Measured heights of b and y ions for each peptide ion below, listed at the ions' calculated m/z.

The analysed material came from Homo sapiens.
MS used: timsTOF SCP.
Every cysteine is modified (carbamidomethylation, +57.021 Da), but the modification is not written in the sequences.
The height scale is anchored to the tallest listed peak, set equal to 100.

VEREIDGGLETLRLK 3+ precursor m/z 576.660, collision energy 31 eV
260.197 20 y2
315.719 32 y5²⁺
371.690 42 b6²⁺
380.240 66 y6²⁺
385.219 29 b3
416.298 12 y3
428.712 27 b8²⁺
436.782 37 y7²⁺
465.293 30 y8²⁺
493.803 31 y9²⁺
514.262 28 b4
529.382 20 y4
549.775 40 b10²⁺
551.317 45 y10²⁺
627.346 51 b5
630.430 100 y5
734.891 61 b13²⁺
742.373 46 b6
750.431 57 y13²⁺
759.472 32 y6
799.394 30 b7
814.952 22 y14²⁺
856.416 55 b8
872.556 38 y7
929.578 41 y8
969.500 34 b9
986.599 28 y9

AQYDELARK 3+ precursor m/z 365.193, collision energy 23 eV
303.214 28 y2
374.251 100 y3
447.738 89 y7²⁺
478.193 72 b4
487.335 46 y4
616.378 66 y5
731.405 49 y6

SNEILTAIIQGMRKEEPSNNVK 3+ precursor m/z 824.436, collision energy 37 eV
246.181 29 y2
331.125 100 b3
360.224 42 y3
444.209 35 b4
557.293 28 b5
658.341 30 b6
658.352 19 y6
666.340 22 y11²⁺
694.851 47 y12²⁺
714.387 50 b13²⁺
729.378 44 b7
758.880 27 y13²⁺
815.422 39 y14²⁺
842.462 19 b8
871.965 32 y15²⁺
907.477 34 b16²⁺
907.483 33 y16²⁺
916.437 28 y8
958.007 65 y17²⁺
1014.549 34 y18²⁺
1071.091 42 y19²⁺
1135.612 54 y20²⁺
1163.097 24 b21²⁺